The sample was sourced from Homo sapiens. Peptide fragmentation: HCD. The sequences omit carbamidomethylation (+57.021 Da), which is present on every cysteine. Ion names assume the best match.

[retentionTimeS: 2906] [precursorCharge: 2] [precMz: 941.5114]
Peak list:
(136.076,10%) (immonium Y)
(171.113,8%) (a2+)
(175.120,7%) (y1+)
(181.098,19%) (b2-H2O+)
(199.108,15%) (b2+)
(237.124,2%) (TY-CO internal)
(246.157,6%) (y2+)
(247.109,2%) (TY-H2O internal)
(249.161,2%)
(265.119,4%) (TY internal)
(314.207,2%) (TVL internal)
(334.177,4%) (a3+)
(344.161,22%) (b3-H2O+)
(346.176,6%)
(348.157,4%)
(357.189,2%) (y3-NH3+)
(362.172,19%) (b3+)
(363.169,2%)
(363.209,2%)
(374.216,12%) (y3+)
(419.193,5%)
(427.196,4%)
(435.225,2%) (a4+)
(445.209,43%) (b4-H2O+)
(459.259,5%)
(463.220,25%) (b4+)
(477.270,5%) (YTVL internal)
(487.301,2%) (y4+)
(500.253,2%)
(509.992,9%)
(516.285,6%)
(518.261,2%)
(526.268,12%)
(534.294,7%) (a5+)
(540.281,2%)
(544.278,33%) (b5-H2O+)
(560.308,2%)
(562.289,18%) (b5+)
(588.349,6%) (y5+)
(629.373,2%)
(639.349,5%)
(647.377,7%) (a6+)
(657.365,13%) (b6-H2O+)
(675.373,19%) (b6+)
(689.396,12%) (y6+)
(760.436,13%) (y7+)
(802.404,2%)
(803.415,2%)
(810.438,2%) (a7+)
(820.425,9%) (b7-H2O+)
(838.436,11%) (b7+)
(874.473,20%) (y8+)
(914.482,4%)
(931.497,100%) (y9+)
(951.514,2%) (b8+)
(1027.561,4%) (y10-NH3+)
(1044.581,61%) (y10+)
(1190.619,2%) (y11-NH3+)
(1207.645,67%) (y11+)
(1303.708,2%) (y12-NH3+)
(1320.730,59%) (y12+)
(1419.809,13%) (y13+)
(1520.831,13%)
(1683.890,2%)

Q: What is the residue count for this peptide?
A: Peptide length = 17 residues.

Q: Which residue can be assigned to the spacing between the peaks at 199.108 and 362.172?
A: The difference is 163.064, which corresponds to tyrosine (Y), residue mass 163.063.

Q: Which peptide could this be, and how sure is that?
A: PTYTVLYLGNATTIQAR
Confidence: very strong

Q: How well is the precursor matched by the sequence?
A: That is an error of +4.6 ppm, since the calculated m/z is 941.5071.

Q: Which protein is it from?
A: Protein FAM43A (FAM43A, Q8N2R8), residues 68 to 84.